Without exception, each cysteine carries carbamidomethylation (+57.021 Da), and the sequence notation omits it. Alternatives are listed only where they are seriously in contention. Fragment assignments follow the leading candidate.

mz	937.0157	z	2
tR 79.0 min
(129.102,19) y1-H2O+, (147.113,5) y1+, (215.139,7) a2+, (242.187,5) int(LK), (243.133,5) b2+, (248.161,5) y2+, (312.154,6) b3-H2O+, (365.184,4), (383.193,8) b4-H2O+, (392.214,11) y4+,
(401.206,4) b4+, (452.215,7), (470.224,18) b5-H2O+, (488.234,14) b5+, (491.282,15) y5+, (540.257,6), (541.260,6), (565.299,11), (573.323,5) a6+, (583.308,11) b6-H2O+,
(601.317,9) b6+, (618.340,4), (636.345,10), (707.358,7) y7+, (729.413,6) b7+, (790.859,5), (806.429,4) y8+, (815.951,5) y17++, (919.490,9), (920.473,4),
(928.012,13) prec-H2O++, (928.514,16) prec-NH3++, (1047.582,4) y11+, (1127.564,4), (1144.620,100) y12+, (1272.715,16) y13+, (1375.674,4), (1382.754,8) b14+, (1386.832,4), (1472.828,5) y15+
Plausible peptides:
#1 EISASLKPGAIVTDVGSTK, 0.99
Mods: none
Molecular formula: C81H141N21O29
Calculated monoisotopic mass: 1872.0204 Da
Matched intensity: 81%
Bonds covered: 12 of 18
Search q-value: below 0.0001
Stretches of unproven order: E1-I2, S3-A4, G9-I11, T13-D14, G16-S17

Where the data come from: For digestion, trypsin was used. Recorded with HCD fragmentation (instrument: Orbitrap Exploris 480).